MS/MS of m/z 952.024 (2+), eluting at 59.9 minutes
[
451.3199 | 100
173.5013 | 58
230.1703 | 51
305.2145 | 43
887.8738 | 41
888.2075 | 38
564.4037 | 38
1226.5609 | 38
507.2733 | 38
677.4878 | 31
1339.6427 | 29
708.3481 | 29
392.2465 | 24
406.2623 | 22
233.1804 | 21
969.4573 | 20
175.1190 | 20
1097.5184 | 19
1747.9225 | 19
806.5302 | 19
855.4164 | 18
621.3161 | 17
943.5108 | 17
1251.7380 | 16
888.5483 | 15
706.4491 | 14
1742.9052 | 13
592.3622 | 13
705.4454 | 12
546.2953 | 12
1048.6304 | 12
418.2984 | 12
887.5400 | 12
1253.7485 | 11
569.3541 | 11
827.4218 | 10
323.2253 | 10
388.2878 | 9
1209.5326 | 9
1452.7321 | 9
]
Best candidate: (tmtpro)-SDNSFNQELLK(tmtpro)
Confidence: 0.99
Modifications: a TMTpro tag on the N-terminus and a TMTpro tag on K11
Molecular formula: C71[13C]14H137N17[15N]4O27
Calculated mass: 1902.0344 Da
Bonds covered: 10 of 10
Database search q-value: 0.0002
From protein: DENN domain containing 4A (Dennd4a, D4A518)
Assigned peaks: 451.3199 -> y(1), 305.2145 -> whole tag, 564.4037 -> y(2), 1226.5609 -> b(8), 507.2733 -> b(2), 677.4878 -> y(3), 1339.6427 -> b(9), 708.3481 -> b(4), 392.2465 -> b(1), 969.4573 -> b(6), 1097.5184 -> b(7), 806.5302 -> y(4), 855.4164 -> b(5), 621.3161 -> b(3), 943.5108 -> precursor-NH3^2, 1048.6304 -> y(6), 827.4218 -> a(5), 1209.5326 -> b(8)-NH3, 1452.7321 -> b(10)

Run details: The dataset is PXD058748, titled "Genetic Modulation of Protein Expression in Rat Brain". Sample organism: Rattus norvegicus. Experimental condition: material: whole brain. The proteins underwent trypsin digestion. Measured on Orbitrap Fusion (HCD).